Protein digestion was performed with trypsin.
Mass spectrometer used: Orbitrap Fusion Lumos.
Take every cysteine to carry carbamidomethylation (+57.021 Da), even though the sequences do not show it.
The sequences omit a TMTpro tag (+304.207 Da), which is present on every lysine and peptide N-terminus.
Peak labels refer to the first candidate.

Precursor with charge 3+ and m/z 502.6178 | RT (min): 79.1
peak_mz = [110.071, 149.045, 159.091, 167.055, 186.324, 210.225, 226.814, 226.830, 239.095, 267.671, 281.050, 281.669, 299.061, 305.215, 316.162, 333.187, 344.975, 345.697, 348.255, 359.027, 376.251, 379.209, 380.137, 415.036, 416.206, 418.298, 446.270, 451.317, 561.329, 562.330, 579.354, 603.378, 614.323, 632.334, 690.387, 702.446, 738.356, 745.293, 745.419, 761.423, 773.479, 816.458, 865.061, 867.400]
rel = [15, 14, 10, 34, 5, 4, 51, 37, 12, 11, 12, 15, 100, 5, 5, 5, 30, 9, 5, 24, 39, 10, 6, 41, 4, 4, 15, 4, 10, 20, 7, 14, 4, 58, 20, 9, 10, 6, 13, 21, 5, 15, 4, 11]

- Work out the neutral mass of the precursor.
  From (m/z − 1.00728) × 3 we get 1504.832 Da.

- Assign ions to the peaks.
  - y3 +TGR, 333.19
- y4 +I, 446.27
- y6 +GE, 632.33
- y7 +L, 745.42
- y8 +A, 816.46
- b1 +A, 376.25
- b2 +W, 562.33
- b3 +Q, 690.39
- b4 +A, 761.42
- y3-17, 316.16
- y6-18, 614.32
- a1, 348.26
- W immonium, 159.09
- intact tag, 305.22

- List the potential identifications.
    AWQALGEITGR | 0.99

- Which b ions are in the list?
  b1, b2, b3 and b4.